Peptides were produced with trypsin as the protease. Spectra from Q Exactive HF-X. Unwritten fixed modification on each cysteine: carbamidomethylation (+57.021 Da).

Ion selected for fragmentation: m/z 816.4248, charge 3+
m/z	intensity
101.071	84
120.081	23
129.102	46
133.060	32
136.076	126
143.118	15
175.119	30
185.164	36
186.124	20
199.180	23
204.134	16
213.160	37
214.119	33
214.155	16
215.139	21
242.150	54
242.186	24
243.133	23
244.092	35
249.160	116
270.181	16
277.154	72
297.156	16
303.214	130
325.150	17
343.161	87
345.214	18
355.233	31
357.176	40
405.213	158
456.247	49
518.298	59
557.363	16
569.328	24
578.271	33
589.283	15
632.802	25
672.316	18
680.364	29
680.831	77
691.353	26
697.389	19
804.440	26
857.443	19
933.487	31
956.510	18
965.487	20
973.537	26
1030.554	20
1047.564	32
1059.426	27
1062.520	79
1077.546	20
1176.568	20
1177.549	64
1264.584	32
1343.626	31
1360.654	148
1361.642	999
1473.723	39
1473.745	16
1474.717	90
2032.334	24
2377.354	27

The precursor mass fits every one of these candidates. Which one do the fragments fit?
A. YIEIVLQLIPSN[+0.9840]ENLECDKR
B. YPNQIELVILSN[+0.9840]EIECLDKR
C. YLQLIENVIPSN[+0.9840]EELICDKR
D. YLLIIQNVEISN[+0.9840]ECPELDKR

Choice C (YLQLIENVIPSN[+0.9840]EELICDKR).

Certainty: firm, 98%
Assignments:
101.071 imm. Q
136.076 imm. Y
175.119 y1+
185.164 internal VI-CO
186.124 internal NV-CO
213.160 internal VI
214.119 internal NV
214.155 internal LQ-CO
215.139 internal IE-CO
242.150 internal LQ
243.133 internal IE
244.092 internal EN
249.160 a2+
277.154 b2+
303.214 y2+
325.150 internal ENV-H2O
343.161 internal ENV
355.233 internal LQL
357.176 internal IEN
405.213 b3+
456.247 internal IENV
518.298 b4+
578.271 y4+
589.283 y9++
632.802 y10++
672.316 y11-H2O++
691.353 y5+
804.440 y6+
857.443 b7-NH3+
933.487 y7+
956.510 b8-NH3+
965.487 y16++
973.537 b8+
1062.520 y8+
1077.546 y18-NH3++
1177.549 y9+
1264.584 y10+
1343.626 y11-H2O+
1361.642 y11+
1474.717 y12+